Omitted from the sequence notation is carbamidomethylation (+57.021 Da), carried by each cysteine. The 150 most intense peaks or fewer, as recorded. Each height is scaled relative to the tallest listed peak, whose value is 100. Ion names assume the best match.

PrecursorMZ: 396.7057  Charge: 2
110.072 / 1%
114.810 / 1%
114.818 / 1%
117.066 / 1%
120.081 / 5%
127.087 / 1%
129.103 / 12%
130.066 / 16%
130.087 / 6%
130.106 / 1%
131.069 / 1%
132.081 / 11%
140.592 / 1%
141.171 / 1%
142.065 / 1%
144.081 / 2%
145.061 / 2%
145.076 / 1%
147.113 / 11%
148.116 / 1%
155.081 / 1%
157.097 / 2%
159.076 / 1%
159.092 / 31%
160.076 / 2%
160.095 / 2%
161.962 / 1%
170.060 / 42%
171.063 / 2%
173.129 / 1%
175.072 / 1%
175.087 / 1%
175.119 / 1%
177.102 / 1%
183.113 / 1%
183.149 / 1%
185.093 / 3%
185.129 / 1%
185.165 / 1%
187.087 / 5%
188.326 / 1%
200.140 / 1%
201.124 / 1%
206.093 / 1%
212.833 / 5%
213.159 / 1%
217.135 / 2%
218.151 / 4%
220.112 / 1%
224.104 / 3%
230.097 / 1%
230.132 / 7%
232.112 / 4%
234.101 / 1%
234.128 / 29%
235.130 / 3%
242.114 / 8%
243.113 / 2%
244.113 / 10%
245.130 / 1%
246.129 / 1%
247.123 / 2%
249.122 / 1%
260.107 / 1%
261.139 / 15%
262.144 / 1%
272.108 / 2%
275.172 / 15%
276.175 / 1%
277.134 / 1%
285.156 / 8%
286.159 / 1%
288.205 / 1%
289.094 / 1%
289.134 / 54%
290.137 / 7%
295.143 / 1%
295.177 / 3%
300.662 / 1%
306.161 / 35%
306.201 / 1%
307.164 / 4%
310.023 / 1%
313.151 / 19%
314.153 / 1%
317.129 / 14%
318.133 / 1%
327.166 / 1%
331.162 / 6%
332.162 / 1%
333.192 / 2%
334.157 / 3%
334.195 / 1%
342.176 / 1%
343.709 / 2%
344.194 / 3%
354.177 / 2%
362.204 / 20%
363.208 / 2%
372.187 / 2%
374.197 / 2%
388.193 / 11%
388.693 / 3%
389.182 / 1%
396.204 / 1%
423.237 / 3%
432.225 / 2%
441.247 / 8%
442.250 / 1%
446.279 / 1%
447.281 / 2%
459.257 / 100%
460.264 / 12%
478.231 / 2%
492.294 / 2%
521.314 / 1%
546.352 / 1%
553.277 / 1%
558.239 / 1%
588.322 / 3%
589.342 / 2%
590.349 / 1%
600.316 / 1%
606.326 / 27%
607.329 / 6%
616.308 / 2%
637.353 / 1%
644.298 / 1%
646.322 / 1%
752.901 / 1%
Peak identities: y1 +K (147.113), y2 +A (218.151), y3 +G (275.172), y4 +S (362.204), y5 +P (459.257), y5 2+ (230.132), y6 +F (606.326), b2 +WF (334.157), y1-H2O (129.103), y1-NH3 (130.087), y2-H2O (200.140), y2-NH3 (201.124), y4-H2O (344.194), y5-H2O (441.247), a2 (306.161), parent-NH3 2+ (388.193), int. SG-CO (117.066), int. SG (145.061), int. PS-CO (157.097), int. PS (185.093), int. FP-CO (217.135), int. PSG-H2O (224.104), int. PSG (242.114), int. FP (245.130), int. PSGA (313.151), int. FPS-H2O (314.153), int. FPS (332.162), int. FPSG (389.182), imm F (120.081), imm W (159.092), y1-H2O iso1 (130.106), y1 iso1 (148.116), imm W iso1 (160.095), y3 iso1 (276.175), a2 iso1 (307.164), y4 iso1 (363.208), parent-NH3 2+ iso1 (388.693), y5-H2O iso1 (442.250), y5 iso1 (460.264), y6 iso1 (607.329)
Match: WFPSGAK (0.99)
Modifications: none; Monoisotopic mass: 791.3966 Da; Explained intensity: 54%; Cleavages seen: 6 of 6; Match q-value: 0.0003; Observed mass: 791.397 Da; Order not shown by the fragments: none

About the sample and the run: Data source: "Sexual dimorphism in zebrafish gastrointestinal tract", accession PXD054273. The sample analysed here came from Danio rerio. GI tract homogenized in 1% SDS with sonication; proteins run ~2 cm into 12% SDS-PAGE, in-gel reduction, alkylation and trypsin digestion; peptides extracted with formic acid/acetonitrile; label-free LC-MS/MS on Q Exactive HF. Enzymatic digestion was performed using trypsin. Acquisition details: instrument Q Exactive HF, fragmentation HCD.